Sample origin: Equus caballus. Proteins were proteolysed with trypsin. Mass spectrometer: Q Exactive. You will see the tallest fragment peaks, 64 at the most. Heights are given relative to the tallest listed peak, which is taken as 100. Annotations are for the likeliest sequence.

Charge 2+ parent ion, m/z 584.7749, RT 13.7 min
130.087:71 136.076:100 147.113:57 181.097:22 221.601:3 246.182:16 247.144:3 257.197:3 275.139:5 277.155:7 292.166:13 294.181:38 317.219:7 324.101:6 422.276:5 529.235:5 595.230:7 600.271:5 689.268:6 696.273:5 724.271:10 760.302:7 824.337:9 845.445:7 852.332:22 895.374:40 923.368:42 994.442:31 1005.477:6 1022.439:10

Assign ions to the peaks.
imm(Y) (136.076), y1-17 (130.087), y1 (147.113), b7 (923.368), a7 (895.374), a8 (994.442), b6 (852.332), y2 (246.182), b8 (1022.439), b5 (724.271), a6 (824.337), b4 (595.230), y7 (845.445), y3 (317.219), b2 (324.101), y8 (1005.477), int(DREQ) (529.235), a5 (696.273)

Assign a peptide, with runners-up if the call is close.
{"YC[Carbamidomethyl]DREQAVK": "99%"}

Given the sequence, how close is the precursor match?
The error is +0.8 ppm, given a calculated m/z of 584.7744.

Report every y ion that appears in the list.
y1, y2, y3, y7 and y8.

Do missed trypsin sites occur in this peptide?
The number of missed sites is 1: after R4.

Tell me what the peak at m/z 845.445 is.
That's y7 at m/z 845.445, in other words the last 7 residues (DREQAVK), charge 1+.